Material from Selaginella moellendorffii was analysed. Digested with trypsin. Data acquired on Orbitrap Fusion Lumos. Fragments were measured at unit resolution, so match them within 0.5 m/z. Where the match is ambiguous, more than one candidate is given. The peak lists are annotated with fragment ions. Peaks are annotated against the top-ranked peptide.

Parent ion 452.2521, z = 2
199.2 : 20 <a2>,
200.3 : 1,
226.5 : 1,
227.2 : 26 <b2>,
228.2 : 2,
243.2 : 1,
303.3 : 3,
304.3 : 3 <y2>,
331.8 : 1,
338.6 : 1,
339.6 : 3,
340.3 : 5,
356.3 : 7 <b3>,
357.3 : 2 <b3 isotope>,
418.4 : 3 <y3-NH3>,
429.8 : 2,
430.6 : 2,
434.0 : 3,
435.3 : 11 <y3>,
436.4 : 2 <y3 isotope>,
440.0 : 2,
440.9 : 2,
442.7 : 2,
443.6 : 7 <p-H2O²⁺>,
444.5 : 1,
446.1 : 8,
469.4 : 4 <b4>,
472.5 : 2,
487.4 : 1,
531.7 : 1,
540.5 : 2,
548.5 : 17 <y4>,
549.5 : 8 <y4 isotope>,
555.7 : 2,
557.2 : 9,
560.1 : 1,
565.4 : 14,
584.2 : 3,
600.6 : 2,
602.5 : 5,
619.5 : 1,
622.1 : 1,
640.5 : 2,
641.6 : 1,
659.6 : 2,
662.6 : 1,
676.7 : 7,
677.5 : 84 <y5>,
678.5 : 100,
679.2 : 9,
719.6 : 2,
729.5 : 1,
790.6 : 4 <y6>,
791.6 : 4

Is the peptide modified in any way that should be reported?
None.

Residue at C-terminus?
Arginine, i.e. R.

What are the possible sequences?
LLELMER (near certain, 99%)

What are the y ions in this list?
y2, y3, y4, y5 and y6.